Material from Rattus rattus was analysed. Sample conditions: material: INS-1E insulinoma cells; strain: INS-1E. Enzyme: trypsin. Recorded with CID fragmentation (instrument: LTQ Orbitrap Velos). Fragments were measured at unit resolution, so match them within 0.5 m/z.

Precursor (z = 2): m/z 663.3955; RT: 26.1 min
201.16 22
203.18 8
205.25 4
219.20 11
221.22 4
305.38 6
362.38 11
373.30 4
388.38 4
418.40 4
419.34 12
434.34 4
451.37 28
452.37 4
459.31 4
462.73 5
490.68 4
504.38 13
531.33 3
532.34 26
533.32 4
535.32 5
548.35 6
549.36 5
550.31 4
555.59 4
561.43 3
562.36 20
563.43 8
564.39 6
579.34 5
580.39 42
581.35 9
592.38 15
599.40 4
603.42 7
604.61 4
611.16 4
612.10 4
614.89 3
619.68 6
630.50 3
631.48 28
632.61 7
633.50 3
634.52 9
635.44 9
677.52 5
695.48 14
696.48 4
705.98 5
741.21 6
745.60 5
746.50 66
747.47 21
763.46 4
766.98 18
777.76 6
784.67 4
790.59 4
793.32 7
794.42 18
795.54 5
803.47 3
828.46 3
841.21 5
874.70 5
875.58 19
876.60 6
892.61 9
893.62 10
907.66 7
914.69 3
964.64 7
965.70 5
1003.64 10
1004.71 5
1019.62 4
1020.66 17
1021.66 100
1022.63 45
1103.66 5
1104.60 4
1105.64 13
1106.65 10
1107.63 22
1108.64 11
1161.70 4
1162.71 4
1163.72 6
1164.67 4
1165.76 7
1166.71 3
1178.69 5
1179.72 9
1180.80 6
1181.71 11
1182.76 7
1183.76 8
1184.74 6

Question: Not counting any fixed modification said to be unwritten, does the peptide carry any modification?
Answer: Yes, report an iTRAQ 8-plex tag on the N-terminus and an iTRAQ 8-plex tag on K7.

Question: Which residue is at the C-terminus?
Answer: Lysine [K].

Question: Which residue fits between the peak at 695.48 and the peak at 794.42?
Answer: The match is valine (V): gap 98.94, residue mass 99.07.

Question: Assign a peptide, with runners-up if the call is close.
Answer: [iTRAQ8plex]-GGLVDEK[iTRAQ8plex] (confident)

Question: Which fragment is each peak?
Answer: 362.38 (b1); 419.34 (b2); 434.34 (y1-NH3); 451.37 (y1); 452.37 (y1+i); 504.38 (a3); 532.34 (b3); 533.32 (b3+i); 562.36 (y2-H2O); 580.39 (y2); 581.35 (y2+i); 631.48 (b4); 632.61 (b4+i); 677.52 (y3-H2O); 695.48 (y3); 696.48 (y3+i); 746.50 (b5); 747.47 (b5+i); 794.42 (y4); 795.54 (y4+i); 875.58 (b6); 876.60 (b6+i); 907.66 (y5); 964.64 (y6); 965.70 (y6+i)